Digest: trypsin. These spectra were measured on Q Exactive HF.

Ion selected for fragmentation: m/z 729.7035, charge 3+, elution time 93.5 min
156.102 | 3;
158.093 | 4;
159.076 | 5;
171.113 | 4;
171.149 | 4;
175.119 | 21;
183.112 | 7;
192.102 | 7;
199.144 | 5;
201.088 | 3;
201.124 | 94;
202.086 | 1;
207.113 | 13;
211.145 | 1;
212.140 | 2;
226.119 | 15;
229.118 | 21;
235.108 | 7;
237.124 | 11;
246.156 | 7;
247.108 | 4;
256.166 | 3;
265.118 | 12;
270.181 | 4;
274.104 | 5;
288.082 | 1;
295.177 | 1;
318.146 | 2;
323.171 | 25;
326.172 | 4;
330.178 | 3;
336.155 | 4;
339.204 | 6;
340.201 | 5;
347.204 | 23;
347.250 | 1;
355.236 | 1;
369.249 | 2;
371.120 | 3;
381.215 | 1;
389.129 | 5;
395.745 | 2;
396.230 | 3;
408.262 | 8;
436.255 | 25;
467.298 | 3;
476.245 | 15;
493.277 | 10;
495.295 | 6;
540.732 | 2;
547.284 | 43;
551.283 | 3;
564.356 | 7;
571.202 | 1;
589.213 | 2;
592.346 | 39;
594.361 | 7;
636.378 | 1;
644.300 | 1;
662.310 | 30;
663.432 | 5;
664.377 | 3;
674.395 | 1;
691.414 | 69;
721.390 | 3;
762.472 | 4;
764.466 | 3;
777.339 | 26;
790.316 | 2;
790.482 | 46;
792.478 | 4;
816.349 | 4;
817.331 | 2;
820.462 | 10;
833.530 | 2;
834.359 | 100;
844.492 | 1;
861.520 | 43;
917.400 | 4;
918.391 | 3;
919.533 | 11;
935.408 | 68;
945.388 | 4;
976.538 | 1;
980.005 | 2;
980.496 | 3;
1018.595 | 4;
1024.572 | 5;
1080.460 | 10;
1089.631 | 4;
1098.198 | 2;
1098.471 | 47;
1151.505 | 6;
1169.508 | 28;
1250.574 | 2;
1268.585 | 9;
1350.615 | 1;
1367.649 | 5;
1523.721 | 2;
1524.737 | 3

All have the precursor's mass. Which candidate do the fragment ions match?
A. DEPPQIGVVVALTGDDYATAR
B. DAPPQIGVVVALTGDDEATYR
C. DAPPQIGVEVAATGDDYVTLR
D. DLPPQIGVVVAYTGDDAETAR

Candidate D: DLPPQIGVVVAYTGDDAETAR. Matching the b and y ions to the spectrum gives 3 for A, 2 for B, 1 for C and 22 for D.

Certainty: 0.99
Fragment ions: y1-NH3 (158.09), int TG (159.08), int IG (171.11), int VV-CO (171.15), y1 (175.12), int VV (199.14), int AE (201.09), a2 (201.12), int AY-CO (207.11), int LP (211.15), int PQ (226.12), b2 (229.12), int AY (235.11), int YT-CO (237.12), y2 (246.16), int YT-H2O (247.11), int GVV (256.17), int YT (265.12), int IGV (270.18), int TGD (274.10), int GDD (288.08), int AYT-H2O (318.15), int PPQ (323.17), b3 (326.17), y3-NH3 (330.18), int AYT (336.16), int PQI (339.20), y3 (347.20), int GVVV (355.24), int IGVV (369.25), int TGDD (389.13), int LPPQ (436.26), y4 (476.25), int PPQIG (493.28), int PQIGV (495.30), y10-H2O++ (540.73), y5 (547.28), b5 (551.28), int PPQIGV (592.35), int PQIGVV (594.36), y6-H2O (644.30), y6 (662.31), b7 (721.39), y7 (777.34), y8-H2O (816.35), y8-NH3 (817.33), b8 (820.46), y8 (834.36), y9-H2O (917.40), b9 (919.53), y9 (935.41), y19++ (980.01), b10 (1018.60), y10-H2O (1080.46), b11 (1089.63), y10 (1098.47), y11-H2O (1151.51), y11 (1169.51), y12-H2O (1250.57), y12 (1268.59), y13-NH3 (1350.62), y13 (1367.65)